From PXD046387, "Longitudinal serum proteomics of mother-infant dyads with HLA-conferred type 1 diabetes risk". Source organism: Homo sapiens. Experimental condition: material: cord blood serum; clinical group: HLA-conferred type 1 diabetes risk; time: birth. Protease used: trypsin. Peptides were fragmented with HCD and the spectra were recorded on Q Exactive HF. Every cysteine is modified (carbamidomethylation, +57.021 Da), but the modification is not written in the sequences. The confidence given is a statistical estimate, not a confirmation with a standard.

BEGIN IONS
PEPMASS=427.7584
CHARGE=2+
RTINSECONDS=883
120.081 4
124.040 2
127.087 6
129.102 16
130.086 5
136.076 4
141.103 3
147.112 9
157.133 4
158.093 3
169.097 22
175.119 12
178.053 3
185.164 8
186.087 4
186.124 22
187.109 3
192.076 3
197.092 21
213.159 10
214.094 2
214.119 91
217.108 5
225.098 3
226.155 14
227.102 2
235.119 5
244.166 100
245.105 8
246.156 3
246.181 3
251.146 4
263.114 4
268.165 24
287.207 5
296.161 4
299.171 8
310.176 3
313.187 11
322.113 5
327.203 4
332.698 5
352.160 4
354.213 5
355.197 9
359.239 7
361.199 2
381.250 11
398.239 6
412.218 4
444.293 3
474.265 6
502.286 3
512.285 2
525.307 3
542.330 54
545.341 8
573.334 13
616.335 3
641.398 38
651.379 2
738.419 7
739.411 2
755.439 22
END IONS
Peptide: unassigned
Precursor neutral mass: 853.502 Da